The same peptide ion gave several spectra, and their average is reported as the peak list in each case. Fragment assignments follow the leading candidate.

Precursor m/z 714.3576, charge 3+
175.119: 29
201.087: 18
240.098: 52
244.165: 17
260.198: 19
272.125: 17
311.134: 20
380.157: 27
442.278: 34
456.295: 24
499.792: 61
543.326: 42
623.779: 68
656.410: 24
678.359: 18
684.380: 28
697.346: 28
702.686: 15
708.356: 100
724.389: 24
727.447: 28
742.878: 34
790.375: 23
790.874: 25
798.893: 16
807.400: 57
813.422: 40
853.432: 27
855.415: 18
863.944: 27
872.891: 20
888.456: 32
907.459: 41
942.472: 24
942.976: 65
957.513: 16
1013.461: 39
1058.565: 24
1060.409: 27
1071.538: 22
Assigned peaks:
175.119  y_1 +R
442.278  y_8^2
499.792  y_9^2 +D
678.359  y_12^2 +QNN(deam)
742.878  y_13^2 +E
807.400  y_14^2 +E
863.944  y_15^2 +L
907.459  y_16^2 +S
942.976  y_17^2 +A
798.893  y_14-NH3^2
240.098  b_2-NH3
311.134  b_3-NH3
708.356  p-H2O^3
ID: QQASLEEQNN(deam)DALSPAIRR (confidence 85%); else QQASLEEQN(deam)NDALSPAIRR (confidence 15%)
Positional isomers that this scan does not fully resolve.
Modified residues: deamidation on N10; Chemical formula: C87H145N29O34; Explained intensity: 44%; Bonds covered: 9 of 18; Protein match: Dihydrolipoyllysine-residue succinyltransferase component of 2-oxoglutarate dehydrogenase complex (sucB, P0AFG6)

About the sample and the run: Organism of origin: Escherichia coli. For these spectra the fragmentation method was HCD.